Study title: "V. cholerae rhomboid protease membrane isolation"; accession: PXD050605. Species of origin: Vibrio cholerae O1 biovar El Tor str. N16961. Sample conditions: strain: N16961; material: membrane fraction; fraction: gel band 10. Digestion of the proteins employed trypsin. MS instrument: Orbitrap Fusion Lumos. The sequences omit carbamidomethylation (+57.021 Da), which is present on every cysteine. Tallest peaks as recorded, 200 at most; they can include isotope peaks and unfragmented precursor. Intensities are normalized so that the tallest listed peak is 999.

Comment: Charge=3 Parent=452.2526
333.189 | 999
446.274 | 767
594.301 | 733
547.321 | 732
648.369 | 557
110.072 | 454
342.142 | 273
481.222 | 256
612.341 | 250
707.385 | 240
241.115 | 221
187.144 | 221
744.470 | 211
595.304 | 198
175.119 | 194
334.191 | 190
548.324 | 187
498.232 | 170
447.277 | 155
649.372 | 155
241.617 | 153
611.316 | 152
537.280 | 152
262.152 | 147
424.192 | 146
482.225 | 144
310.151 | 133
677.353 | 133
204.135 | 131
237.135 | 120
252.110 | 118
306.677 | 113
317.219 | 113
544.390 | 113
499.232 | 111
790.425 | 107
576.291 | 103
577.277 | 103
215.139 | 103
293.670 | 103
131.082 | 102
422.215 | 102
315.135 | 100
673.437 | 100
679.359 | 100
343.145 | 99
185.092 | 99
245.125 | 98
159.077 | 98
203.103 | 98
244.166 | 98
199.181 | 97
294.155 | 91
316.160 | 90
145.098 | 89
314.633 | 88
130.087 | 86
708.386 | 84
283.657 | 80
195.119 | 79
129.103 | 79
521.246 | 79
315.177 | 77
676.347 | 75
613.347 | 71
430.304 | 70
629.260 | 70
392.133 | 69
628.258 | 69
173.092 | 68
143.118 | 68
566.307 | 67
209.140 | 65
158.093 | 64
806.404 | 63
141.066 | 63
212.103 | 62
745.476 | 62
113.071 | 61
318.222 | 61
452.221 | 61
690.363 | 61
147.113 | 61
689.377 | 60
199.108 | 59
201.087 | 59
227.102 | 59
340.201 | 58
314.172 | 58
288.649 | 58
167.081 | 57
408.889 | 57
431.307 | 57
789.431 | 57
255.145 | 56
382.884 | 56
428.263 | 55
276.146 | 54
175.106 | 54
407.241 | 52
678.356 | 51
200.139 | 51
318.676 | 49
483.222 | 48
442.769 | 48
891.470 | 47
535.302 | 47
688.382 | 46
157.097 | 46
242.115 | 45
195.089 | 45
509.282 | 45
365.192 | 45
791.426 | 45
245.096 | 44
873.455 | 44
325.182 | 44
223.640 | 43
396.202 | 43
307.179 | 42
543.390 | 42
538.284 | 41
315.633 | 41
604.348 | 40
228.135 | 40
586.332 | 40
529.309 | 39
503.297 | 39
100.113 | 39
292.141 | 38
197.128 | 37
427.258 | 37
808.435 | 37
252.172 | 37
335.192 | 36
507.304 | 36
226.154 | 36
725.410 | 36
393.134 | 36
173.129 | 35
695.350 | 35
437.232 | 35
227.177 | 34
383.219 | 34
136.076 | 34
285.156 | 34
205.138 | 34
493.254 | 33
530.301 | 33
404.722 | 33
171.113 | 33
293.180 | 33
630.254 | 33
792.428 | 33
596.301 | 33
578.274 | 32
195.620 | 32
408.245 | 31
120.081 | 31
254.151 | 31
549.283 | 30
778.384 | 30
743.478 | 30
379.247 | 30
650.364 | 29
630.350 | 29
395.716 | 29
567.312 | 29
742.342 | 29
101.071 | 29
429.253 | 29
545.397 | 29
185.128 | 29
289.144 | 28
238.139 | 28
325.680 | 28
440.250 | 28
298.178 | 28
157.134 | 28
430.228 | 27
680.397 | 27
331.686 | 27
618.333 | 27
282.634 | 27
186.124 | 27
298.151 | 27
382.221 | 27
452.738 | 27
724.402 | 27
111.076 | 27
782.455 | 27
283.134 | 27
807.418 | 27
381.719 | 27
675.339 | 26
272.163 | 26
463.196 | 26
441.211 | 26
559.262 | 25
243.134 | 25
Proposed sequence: TAHNLGITTIASR, 99%
Chemical formula: C57H99N19O19
Theoretical neutral mass: 1353.7365 Da
Error: -0.4 ppm
Intensity explained: 53%
Bonds covered: 11 of 12
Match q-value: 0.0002
Protein match: EAL domain-containing protein (VC_A1083, Q9KKM0)
Residues: 198-210
Observed mass: 1353.736 Da
Order taken from the database: T1-A2
Assigned peaks: 110.07 (immonium H), 111.08 (immonium H M+1), 131.08 (int. AS-CO), 141.07 (int. AS-H2O), 143.12 (int. LG-CO), 145.10 (a2), 157.13 (int. IA-CO), 158.09 (y1-NH3), 159.08 (int. AS), 171.11 (int. LG), 173.09 (b2), 175.11 (int. TT-CO), 175.12 (y1), 185.09 (int. TT-H2O), 185.13 (int. IA), 187.14 (int. IT-CO), 197.13 (int. IT-H2O), 200.14 (int. NL-CO), 203.10 (int. TT), 215.14 (int. IT), 223.64 (y4++), 228.14 (int. NL), 245.13 (y2-NH3), 252.11 (int. HN), 254.15 (int. GIT-H2O), 262.15 (y2), 272.16 (int. GIT), 285.16 (int. NLG), 288.65 (b6-H2O++), 289.14 (b6-NH3++), 292.14 (b3-H2O), 310.15 (b3), 315.18 (y3-H2O), 316.16 (y3-NH3), 333.19 (y3), 365.19 (int. HNL), 395.72 (b8-H2O++), 396.20 (b8-NH3++), 404.72 (b8++), 422.22 (int. HNLG), 424.19 (b4), 428.26 (y4-H2O), 446.27 (y4), 447.28 (y4 M+1), 509.28 (a5), 529.31 (y5-H2O), 537.28 (b5), 538.28 (b5 M+1), 547.32 (y5), 548.32 (y5 M+1), 566.31 (a6), 567.31 (a6 M+1), 576.29 (b6-H2O), 577.28 (b6-NH3), 594.30 (b6), 595.30 (b6 M+1), 596.30 (b6 M+2), 648.37 (y6), 649.37 (y6 M+1), 689.38 (b7-H2O), 690.36 (b7-NH3), 707.39 (b7), 708.39 (b7 M+1), 790.43 (b8-H2O), 791.43 (b8-H2O M+1), 792.43 (b8-H2O M+2), 808.44 (b8), 891.47 (b9-H2O)
Probably co-isolated: HVPM[+15.9949]M[+15.9949]LIGVHGE, charge 3, m/z 451.22; its peaks: 237.14 (b2), 334.19 (b3), 342.14 (y3), 441.21 (y4), 481.22 (b4), 498.23 (y5), 611.32 (y6), 628.26 (b5), 724.40 (y7)